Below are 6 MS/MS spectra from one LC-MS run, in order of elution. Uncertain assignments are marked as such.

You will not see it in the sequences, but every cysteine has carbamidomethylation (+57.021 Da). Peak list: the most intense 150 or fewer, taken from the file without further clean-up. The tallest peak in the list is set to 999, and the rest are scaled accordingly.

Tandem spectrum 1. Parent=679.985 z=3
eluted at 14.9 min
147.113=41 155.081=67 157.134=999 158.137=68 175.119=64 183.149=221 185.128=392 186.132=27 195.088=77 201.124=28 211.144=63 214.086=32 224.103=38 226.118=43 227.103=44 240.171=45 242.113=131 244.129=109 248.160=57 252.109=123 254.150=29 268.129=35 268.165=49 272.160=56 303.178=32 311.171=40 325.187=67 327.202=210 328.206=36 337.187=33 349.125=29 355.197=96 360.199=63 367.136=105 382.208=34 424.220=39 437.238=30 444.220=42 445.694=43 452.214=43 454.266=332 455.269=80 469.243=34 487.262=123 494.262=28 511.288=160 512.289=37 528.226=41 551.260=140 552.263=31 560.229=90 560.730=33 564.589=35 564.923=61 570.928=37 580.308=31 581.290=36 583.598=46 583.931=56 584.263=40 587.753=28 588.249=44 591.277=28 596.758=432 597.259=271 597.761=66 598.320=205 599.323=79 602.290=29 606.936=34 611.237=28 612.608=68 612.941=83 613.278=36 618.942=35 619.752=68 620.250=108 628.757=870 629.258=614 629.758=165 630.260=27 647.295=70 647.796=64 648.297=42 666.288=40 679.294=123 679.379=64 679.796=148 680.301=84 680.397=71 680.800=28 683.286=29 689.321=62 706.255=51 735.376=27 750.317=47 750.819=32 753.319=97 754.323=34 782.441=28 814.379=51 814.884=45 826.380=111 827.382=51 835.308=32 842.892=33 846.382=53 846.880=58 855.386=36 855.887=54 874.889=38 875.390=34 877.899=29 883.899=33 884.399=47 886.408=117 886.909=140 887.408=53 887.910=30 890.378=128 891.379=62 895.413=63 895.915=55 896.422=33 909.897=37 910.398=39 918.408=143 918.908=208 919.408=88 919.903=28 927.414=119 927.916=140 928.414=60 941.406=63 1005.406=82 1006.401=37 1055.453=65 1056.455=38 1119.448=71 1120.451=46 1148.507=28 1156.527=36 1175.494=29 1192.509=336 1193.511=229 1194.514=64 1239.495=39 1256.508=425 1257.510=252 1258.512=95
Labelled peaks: 175.119: y1+ | 303.178: y3+ | 551.260: y5+ | 666.288: y6+ | 753.319: y7+ | 890.378: y8+ | 445.694: y8++ | 1005.406: y9+ | 1119.448: y10+ | 560.229: y10++ | 1256.508: y11+ | 628.757: y11++ | 855.386: y15++ | 883.899: y16++ | 927.414: y17++ | 185.128: b2+ | 272.160: b3+ | 782.441: b8+ | 487.262: y5-CH4SO+ | 602.290: y6-CH4SO+ | 689.321: y7-CH4SO+ | 826.380: y8-CH4SO+ | 941.406: y9-CH4SO+ | 1055.453: y10-CH4SO+ | 528.226: y10-CH4SO++ | 1192.509: y11-CH4SO+ | 596.758: y11-CH4SO++ | 619.752: y11-H2O++ | 620.250: y11-NH3++ | 846.382: y15-H2O++ | 874.889: y16-H2O++ | 895.413: y17-CH4SO++ | 918.408: y17-H2O++ | 918.908: y17-NH3++ | 254.150: b3-H2O+ | 311.171: b4-H2O+ | 424.220: b5-H2O+ | 157.134: a2+ | 201.124: LS internal | 252.109: HN internal | 367.136: HND internal | 454.266: P[Oxidation]INI internal | 158.137: a2+ isotope | 186.132: b2+ isotope | 455.269: P[Oxidation]INI internal isotope | 552.263: y5+ isotope | 560.730: y10++ isotope | 597.259: y11-CH4SO++ isotope | 597.761: y11-CH4SO++ 2nd isotope | 629.258: y11++ isotope | 629.758: y11++ 2nd isotope | 630.260: y11++ 3rd isotope | 754.323: y7+ isotope | 827.382: y8-CH4SO+ isotope | 846.880: y15-H2O++ isotope | 855.887: y15++ isotope | 875.390: y16-H2O++ isotope | 884.399: y16++ isotope | 891.379: y8+ isotope | 895.915: y17-CH4SO++ isotope | 896.422: y17-CH4SO++ 2nd isotope | 919.408: y17-NH3++ isotope | 919.903: y17-NH3++ 2nd isotope | 927.916: y17++ isotope | 928.414: y17++ 2nd isotope | 1006.401: y9+ isotope | 1056.455: y10-CH4SO+ isotope | 1120.451: y10+ isotope | 1193.511: y11-CH4SO+ isotope | 1194.514: y11-CH4SO+ 2nd isotope | 1257.510: y11+ isotope | 1258.512: y11+ 2nd isotope
Match: ALSGP[Oxidation]INIHNDHSDTM[Oxidation]GAR
Match confidence: 60%
Other candidates: something unlisted, 40%

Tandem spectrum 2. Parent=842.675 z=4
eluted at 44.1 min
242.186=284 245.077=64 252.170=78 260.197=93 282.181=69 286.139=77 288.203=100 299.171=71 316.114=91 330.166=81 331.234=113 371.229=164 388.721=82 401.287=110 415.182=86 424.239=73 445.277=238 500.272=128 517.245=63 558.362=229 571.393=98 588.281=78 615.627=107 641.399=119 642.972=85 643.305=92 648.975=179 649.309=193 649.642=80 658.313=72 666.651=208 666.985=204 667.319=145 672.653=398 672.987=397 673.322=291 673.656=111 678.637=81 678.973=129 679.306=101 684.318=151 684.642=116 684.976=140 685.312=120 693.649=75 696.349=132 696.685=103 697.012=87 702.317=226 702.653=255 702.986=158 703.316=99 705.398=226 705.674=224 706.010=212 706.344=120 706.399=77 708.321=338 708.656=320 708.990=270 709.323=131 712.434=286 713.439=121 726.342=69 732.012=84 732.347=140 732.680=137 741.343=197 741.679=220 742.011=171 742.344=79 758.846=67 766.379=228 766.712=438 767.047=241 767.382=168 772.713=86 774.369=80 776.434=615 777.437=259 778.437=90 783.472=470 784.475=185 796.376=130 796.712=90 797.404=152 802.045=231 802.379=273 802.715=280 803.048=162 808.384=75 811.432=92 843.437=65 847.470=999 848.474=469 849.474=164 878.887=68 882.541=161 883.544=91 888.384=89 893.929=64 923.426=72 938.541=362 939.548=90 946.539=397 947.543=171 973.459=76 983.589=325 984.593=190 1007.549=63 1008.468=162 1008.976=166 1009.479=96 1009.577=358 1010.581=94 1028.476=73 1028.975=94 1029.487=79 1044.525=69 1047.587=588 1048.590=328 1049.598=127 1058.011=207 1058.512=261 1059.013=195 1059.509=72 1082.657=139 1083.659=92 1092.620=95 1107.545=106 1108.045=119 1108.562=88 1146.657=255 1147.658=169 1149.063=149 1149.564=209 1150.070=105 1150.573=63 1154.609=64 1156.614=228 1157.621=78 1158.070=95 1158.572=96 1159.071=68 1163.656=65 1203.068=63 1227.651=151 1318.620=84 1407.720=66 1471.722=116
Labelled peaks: 260.197: y2+ | 331.234: y3+ | 445.277: y4+ | 558.362: y5+ | 705.398: y6+ | 776.434: y7+ | 388.721: y7++ | 847.470: y8+ | 424.239: y8++ | 946.539: y9+ | 1047.587: y10+ | 1146.657: y11+ | 242.186: b2+ | 371.229: b3+ | 500.272: b4+ | 684.642: b17+++ | 708.321: b18+++ | 741.343: b19+++ | 774.369: b20+++ | 641.399: y6-CH4SO+ | 712.434: y7-CH4SO+ | 783.472: y8-CH4SO+ | 882.541: y9-CH4SO+ | 983.589: y10-CH4SO+ | 1082.657: y11-CH4SO+ | 299.171: INA internal | 684.976: b17+++ isotope | 685.312: b17+++ 2nd isotope | 708.656: b18+++ isotope | 708.990: b18+++ 2nd isotope | 709.323: b18+++ 3rd isotope | 713.439: y7-CH4SO+ isotope | 741.679: b19+++ isotope | 742.011: b19+++ 2nd isotope | 742.344: b19+++ 3rd isotope | 777.437: y7+ isotope | 778.437: y7+ 2nd isotope | 784.475: y8-CH4SO+ isotope | 848.474: y8+ isotope | 849.474: y8+ 2nd isotope | 883.544: y9-CH4SO+ isotope | 947.543: y9+ isotope | 984.593: y10-CH4SO+ isotope | 1048.590: y10+ isotope | 1049.598: y10+ 2nd isotope | 1083.659: y11-CH4SO+ isotope | 1147.658: y11+ isotope
Match: LKEECDIPIFH[Oxidation]DDQHGTAVVTVAAM[Oxidation]INALK
Match confidence: 25%
Other candidates: LKEECDIP[Oxidation]IFHDDQHGTAVVTVAAM[Oxidation]INALK, 25%; LKEECDIPIFHDDQH[Oxidation]GTAVVTVAAM[Oxidation]INALK, 10%; something unlisted, 40%
Too few site-determining ions to place the modification firmly.

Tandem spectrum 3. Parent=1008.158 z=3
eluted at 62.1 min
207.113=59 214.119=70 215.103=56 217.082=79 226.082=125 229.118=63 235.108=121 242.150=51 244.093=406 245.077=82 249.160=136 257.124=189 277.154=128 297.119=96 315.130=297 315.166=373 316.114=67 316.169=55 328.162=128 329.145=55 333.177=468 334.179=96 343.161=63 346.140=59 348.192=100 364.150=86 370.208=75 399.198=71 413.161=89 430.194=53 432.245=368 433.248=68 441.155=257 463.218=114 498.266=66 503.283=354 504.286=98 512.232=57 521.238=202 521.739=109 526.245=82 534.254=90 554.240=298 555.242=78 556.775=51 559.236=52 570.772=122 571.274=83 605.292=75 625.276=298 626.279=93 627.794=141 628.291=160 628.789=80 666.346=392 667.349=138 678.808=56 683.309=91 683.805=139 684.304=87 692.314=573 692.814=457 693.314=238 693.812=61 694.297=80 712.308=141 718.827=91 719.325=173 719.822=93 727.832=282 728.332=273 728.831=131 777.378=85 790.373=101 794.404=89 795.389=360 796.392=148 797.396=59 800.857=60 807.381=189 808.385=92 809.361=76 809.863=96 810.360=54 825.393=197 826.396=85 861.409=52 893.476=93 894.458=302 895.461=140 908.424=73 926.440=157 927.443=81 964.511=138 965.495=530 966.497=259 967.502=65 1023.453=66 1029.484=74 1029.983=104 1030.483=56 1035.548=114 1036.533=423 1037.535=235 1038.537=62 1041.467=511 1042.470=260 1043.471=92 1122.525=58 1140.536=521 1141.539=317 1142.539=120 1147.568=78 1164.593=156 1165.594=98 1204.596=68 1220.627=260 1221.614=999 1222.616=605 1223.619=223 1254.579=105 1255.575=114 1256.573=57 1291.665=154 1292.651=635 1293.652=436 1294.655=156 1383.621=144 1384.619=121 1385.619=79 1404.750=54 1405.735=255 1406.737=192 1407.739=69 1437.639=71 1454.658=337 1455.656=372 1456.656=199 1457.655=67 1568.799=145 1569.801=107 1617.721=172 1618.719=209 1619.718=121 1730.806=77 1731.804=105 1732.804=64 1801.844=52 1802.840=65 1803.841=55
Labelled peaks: 333.177: y3+ | 432.245: y4+ | 503.283: y5+ | 666.346: y6+ | 794.404: y7+ | 893.476: y8+ | 964.511: y9+ | 1035.548: y10+ | 1220.627: y12+ | 1291.665: y13+ | 1404.750: y14+ | 1255.575: b12+ | 628.291: b12++ | 1455.656: b14+ | 1618.719: b15+ | 809.863: b15++ | 1731.804: b16+ | 1802.840: b17+ | 1029.983: b20++ | 315.166: y3-H2O+ | 777.378: y7-NH3+ | 683.805: b13-H2O++ | 1437.639: b14-H2O+ | 719.325: b14-H2O++ | 800.857: b15-H2O++ | 242.150: LAG internal | 257.124: AGQ internal | 297.119: NEA-H2O internal | 315.130: NEA internal | 328.162: AGQA internal | 329.145: DVN internal | 334.179: YAV internal | 343.161: VNE internal | 346.140: EAY-H2O internal | 348.192: AYL internal | 364.150: EAY internal | 370.208: LAGQ internal | 430.194: TDVN internal | 463.218: YAVE internal | 316.169: y3-H2O+ isotope | 433.248: y4+ isotope | 504.286: y5+ isotope | 628.789: b12++ isotope | 667.349: y6+ isotope | 684.304: b13-H2O++ isotope | 719.822: b14-H2O++ isotope | 810.360: b15++ isotope | 1030.483: b20++ isotope | 1256.573: b12+ isotope | 1456.656: b14+ isotope | 1457.655: b14+ 2nd isotope | 1619.718: b15+ isotope | 1732.804: b16+ isotope | 1803.841: b17+ isotope
Match: CAAH[Oxidation]VASLTDVNEAYLAGQAAVQYAVEGK
Match confidence: 35%
Other candidates: something unlisted, 65%

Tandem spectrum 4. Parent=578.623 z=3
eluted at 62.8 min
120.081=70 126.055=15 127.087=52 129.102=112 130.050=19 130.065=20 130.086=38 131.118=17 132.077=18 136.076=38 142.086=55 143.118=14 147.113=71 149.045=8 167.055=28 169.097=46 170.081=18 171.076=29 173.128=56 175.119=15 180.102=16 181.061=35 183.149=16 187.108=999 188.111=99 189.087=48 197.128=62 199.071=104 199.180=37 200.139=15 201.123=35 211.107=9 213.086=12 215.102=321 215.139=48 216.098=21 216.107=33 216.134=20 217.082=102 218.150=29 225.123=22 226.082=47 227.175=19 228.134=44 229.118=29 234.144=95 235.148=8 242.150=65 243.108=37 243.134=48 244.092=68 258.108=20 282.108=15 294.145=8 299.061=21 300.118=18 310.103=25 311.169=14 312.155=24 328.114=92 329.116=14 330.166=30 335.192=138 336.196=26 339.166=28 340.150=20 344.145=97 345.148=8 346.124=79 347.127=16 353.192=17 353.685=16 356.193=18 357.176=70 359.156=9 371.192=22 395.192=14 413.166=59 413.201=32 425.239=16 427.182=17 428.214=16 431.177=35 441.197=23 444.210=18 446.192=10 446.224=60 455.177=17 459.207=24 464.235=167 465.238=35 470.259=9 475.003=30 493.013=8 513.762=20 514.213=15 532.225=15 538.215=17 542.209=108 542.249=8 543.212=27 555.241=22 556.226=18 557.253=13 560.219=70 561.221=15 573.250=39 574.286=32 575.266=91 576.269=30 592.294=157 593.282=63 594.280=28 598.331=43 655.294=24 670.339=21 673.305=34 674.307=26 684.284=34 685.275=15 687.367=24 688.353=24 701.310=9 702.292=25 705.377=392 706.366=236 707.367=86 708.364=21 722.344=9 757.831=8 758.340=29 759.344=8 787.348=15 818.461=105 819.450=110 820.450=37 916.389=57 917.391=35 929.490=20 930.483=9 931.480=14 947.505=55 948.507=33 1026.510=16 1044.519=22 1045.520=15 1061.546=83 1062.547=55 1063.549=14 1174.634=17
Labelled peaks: 147.113: y1+ | 234.144: y2+ | 335.192: y3+ | 464.235: y4+ | 592.294: y5+ | 705.377: y6+ | 353.192: y6++ | 818.461: y7+ | 947.505: y8+ | 1061.546: y9+ | 1174.634: y10+ | 215.102: b2+ | 344.145: b3+ | 431.177: b4+ | 560.219: b5+ | 673.305: b6+ | 787.348: b7+ | 916.389: b8+ | 129.102: y1-H2O+ | 130.086: y1-NH3+ | 216.134: y2-H2O+ | 446.224: y4-H2O+ | 574.286: y5-H2O+ | 575.266: y5-NH3+ | 687.367: y6-H2O+ | 688.353: y6-NH3+ | 929.490: y8-H2O+ | 1044.519: y9-NH3+ | 413.166: b4-H2O+ | 542.209: b5-H2O+ | 655.294: b6-H2O+ | 187.108: a2+ | 532.225: a5+ | 171.076: TS-H2O internal | 189.087: TS internal | 199.071: ES-H2O internal | 199.180: IL-CO internal | 200.139: IN-CO internal | 201.123: VE-CO internal | 211.107: VE-H2O internal | 215.139: Q[Deamidated]I-CO internal | 216.098: NQ[Deamidated]-CO internal | 217.082: ES internal | 227.175: IL internal | 228.134: IN internal | 229.118: VE internal | 242.150: LQ internal | 243.134: Q[Deamidated]I internal | 244.092: NQ[Deamidated] internal | 258.108: QE internal | 312.155: SQ[Deamidated]I-H2O internal | 328.114: ESQ[Deamidated]-H2O internal | 330.166: SQ[Deamidated]I internal | 346.124: ESQ[Deamidated] internal | 357.176: Q[Deamidated]IN internal | 359.156: QET internal | 371.192: LQE internal | 444.210: SQ[Deamidated]IN internal | 459.207: ESQ[Deamidated]I internal | 470.259: INQ[Deamidated]I internal | 188.111: a2+ isotope | 216.107: b2+ isotope | 235.148: y2+ isotope | 329.116: ESQ[Deamidated]-H2O internal isotope | 336.196: y3+ isotope | 345.148: b3+ isotope | 347.127: ESQ[Deamidated] internal isotope | 465.238: y4+ isotope | 543.212: b5-H2O+ isotope | 561.221: b5+ isotope | 576.269: y5-NH3+ isotope | 674.307: b6+ isotope | 917.391: b8+ isotope | 948.507: y8+ isotope | 1045.520: y9-NH3+ isotope | 1062.547: y9+ isotope | 1063.549: y9+ 2nd isotope
Match: DVESQ[Deamidated]INQ[Deamidated]ILQETSK
Match confidence: 90%
Other candidates: DVESQ[Deamidated]IN[Deamidated]QILQETSK, 5%
Too few site-determining ions to place the modification firmly.

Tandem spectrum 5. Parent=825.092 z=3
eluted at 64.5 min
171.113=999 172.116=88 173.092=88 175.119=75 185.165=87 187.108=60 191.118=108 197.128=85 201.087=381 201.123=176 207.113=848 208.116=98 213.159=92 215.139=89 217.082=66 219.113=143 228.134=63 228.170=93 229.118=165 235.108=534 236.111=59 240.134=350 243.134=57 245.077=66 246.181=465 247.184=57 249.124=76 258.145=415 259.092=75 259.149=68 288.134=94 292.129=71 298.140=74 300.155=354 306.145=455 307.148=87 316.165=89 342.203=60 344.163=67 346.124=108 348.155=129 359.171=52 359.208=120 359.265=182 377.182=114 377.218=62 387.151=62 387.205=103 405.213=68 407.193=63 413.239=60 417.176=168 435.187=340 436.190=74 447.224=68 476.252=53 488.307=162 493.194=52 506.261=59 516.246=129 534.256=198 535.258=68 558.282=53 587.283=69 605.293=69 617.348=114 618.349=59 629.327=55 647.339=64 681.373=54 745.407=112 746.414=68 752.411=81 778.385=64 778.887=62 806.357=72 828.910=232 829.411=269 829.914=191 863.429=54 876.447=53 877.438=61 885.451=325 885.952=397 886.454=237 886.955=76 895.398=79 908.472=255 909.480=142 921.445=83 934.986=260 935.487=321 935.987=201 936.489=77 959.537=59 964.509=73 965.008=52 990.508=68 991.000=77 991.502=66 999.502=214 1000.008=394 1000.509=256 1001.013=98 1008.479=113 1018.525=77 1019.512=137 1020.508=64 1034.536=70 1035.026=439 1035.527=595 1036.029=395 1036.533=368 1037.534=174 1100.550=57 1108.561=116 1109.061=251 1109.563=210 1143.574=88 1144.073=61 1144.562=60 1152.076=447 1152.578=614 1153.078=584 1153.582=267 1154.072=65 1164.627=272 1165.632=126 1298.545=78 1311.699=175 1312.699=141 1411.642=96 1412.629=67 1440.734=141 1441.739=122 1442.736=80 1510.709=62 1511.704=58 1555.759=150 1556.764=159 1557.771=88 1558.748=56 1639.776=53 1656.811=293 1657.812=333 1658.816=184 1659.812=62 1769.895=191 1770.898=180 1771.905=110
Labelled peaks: 246.181: y2+ | 359.265: y3+ | 488.307: y4+ | 617.348: y5+ | 745.407: y6+ | 908.472: y7+ | 1164.627: y9+ | 1311.699: y10+ | 1440.734: y11+ | 1555.759: y12+ | 778.385: y12++ | 1656.811: y13+ | 828.910: y13++ | 1769.895: y14+ | 885.451: y14++ | 934.986: y15++ | 999.502: y16++ | 1035.026: y17++ | 1108.561: y18++ | 1152.076: y19++ | 171.113: b2+ | 258.145: b3+ | 405.213: b4+ | 476.252: b5+ | 605.293: b6+ | 228.170: y2-H2O+ | 1019.512: y8-NH3+ | 1639.776: y13-NH3+ | 876.447: y14-H2O++ | 990.508: y16-H2O++ | 240.134: b3-H2O+ | 387.205: b4-H2O+ | 587.283: b6-H2O+ | 377.218: a4+ | 173.092: AE-CO internal | 185.165: VL-CO internal | 187.108: VS internal | 191.118: FA-CO internal | 197.128: LT-H2O internal | 201.087: AE internal | 201.123: EV-CO internal | 207.113: SF-CO internal | 213.159: VL internal | 215.139: LT internal | 217.082: TD internal | 219.113: FA internal | 229.118: EV internal | 235.108: SF internal | 243.134: Q[Deamidated]I internal | 245.077: DE internal | 259.092: Q[Deamidated]Q[Deamidated] internal | 288.134: SFA-H2O internal | 292.129: QY internal | 300.155: AEV internal | 306.145: SFA internal | 342.203: EVL internal | 346.124: TDE internal | 348.155: FAE internal | 387.151: QQ[Deamidated]Q[Deamidated] internal | 413.239: AEVL internal | 435.187: SFAE internal | 447.224: FAEV internal | 493.194: TDEF internal | 172.116: b2+ isotope | 208.116: SF-CO internal isotope | 236.111: SF internal isotope | 247.184: y2+ isotope | 259.149: b3+ isotope | 307.148: SFA internal isotope | 436.190: SFAE internal isotope | 618.349: y5+ isotope | 746.414: y6+ isotope | 778.887: y12++ isotope | 829.411: y13++ isotope | 829.914: y13++ 2nd isotope | 885.952: y14++ isotope | 886.454: y14++ 2nd isotope | 886.955: y14++ 3rd isotope | 909.480: y7+ isotope | 935.487: y15++ isotope | 935.987: y15++ 2nd isotope | 936.489: y15++ 3rd isotope | 1000.008: y16++ isotope | 1000.509: y16++ 2nd isotope | 1001.013: y16++ 3rd isotope | 1020.508: y8-NH3+ isotope | 1035.527: y17++ isotope | 1036.029: y17++ 2nd isotope | 1036.533: y17++ 3rd isotope | 1109.061: y18++ isotope | 1109.563: y18++ 2nd isotope | 1152.578: y19++ isotope | 1153.078: y19++ 2nd isotope | 1153.582: y19++ 3rd isotope | 1165.632: y9+ isotope | 1312.699: y10+ isotope | 1441.739: y11+ isotope | 1442.736: y11+ 2nd isotope | 1556.764: y12+ isotope | 1557.771: y12+ 2nd isotope | 1657.812: y13+ isotope | 1658.816: y13+ 2nd isotope | 1659.812: y13+ 3rd isotope | 1770.898: y14+ isotope | 1771.905: y14+ 2nd isotope
Match: AVSFAEVLTDEFKQYQQ[Deamidated]Q[Deamidated]IVK
Match confidence: 90%
Other candidates: AVSFAEVLTDEFKQYQ[Deamidated]QQ[Deamidated]IVK, 5%
Too few site-determining ions to place the modification firmly.

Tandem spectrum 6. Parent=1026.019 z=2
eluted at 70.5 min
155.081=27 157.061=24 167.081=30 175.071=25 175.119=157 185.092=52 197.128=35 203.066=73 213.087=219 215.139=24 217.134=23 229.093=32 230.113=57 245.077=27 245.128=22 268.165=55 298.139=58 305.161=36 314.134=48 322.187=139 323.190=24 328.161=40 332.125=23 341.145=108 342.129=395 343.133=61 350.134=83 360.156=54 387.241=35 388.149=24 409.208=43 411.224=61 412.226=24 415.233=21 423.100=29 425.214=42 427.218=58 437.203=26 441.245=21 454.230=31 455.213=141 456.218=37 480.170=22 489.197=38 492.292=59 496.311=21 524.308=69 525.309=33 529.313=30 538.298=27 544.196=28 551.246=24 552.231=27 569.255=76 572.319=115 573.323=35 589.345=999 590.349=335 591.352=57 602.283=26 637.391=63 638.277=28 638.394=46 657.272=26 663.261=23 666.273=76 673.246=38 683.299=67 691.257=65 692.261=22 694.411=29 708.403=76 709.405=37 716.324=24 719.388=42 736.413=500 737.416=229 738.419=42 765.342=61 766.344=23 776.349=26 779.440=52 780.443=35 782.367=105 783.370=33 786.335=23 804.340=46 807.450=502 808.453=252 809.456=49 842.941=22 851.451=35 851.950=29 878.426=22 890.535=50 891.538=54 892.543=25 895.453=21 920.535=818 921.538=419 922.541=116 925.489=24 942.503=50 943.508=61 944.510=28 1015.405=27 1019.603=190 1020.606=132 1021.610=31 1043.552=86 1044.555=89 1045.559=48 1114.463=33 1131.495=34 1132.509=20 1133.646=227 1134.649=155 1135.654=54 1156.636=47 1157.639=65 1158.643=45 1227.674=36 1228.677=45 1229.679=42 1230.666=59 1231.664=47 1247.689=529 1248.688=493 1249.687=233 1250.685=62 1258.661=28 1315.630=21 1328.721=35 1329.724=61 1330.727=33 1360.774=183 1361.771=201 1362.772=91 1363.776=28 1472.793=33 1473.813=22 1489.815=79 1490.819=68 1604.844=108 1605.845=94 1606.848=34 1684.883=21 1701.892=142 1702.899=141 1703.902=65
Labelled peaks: 175.119: y1+ | 322.187: y2+ | 492.292: y4+ | 589.345: y5+ | 736.413: y6+ | 807.450: y7+ | 920.535: y8+ | 1019.603: y9+ | 1133.646: y10+ | 1247.689: y11+ | 1360.774: y12+ | 1489.815: y13+ | 1604.844: y14+ | 1701.892: y15+ | 851.451: y15++ | 203.066: b2+ | 350.134: b3+ | 691.257: b6+ | 804.340: b7+ | 1131.495: b10+ | 305.161: y2-NH3+ | 572.319: y5-NH3+ | 719.388: y6-NH3+ | 1230.666: y11-NH3+ | 1472.793: y13-NH3+ | 842.941: y15-NH3++ | 332.125: b3-H2O+ | 673.246: b6-H2O+ | 786.335: b7-H2O+ | 1015.405: b9-NH3+ | 1114.463: b10-NH3+ | 175.071: a2+ | 663.261: a6+ | 776.349: a7+ | 155.081: PG internal | 185.092: PN[Deamidated]-CO internal | 213.087: PN[Deamidated] internal | 217.134: FP-CO internal | 229.093: NN internal | 245.077: N[Deamidated]Q[Deamidated] internal | 245.128: FP internal | 268.165: PGI internal | 328.161: NNV internal | 342.129: PN[Deamidated]Q[Deamidated] internal | 360.156: DFP internal | 415.233: FPGI internal | 441.245: INNV internal | 455.213: PN[Deamidated]Q[Deamidated]I internal | 489.197: FPN[Deamidated]Q[Deamidated] internal | 569.255: PN[Deamidated]Q[Deamidated]IN internal | 683.299: PN[Deamidated]Q[Deamidated]INN internal | 323.190: y2+ isotope | 343.133: PN[Deamidated]Q[Deamidated] internal isotope | 456.218: PN[Deamidated]Q[Deamidated]I internal isotope | 573.323: y5-NH3+ isotope | 590.349: y5+ isotope | 591.352: y5+ 2nd isotope | 692.261: b6+ isotope | 737.416: y6+ isotope | 738.419: y6+ 2nd isotope | 808.453: y7+ isotope | 809.456: y7+ 2nd isotope | 851.950: y15++ isotope | 921.538: y8+ isotope | 922.541: y8+ 2nd isotope | 1020.606: y9+ isotope | 1021.610: y9+ 2nd isotope | 1134.649: y10+ isotope | 1135.654: y10+ 2nd isotope | 1231.664: y11-NH3+ isotope | 1248.688: y11+ isotope | 1249.687: y11+ 2nd isotope | 1250.685: y11+ 3rd isotope | 1361.771: y12+ isotope | 1362.772: y12+ 2nd isotope | 1363.776: y12+ 3rd isotope | 1490.819: y13+ isotope | 1605.845: y14+ isotope | 1606.848: y14+ 2nd isotope | 1702.899: y15+ isotope | 1703.902: y15+ 2nd isotope
Match: SDFPN[Deamidated]Q[Deamidated]INNVLAFPGIFR
Match confidence: 99%

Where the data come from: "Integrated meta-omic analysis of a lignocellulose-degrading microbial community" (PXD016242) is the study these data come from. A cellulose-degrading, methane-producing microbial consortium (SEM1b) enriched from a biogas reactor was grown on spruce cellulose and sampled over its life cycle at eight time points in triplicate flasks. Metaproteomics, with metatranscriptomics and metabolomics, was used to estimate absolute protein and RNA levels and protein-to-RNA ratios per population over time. Sample details: organism: SEM1b microbial consortium (Ruminiclostridium thermocellum, Coprothermobacter proteolyticus, Methanothermobacter thermautotrophicus and others); material: cells from culture; medium: spruce cellulose medium; time: 23 h. Protease: trypsin. Which instrument and fragmentation? Q Exactive and HCD.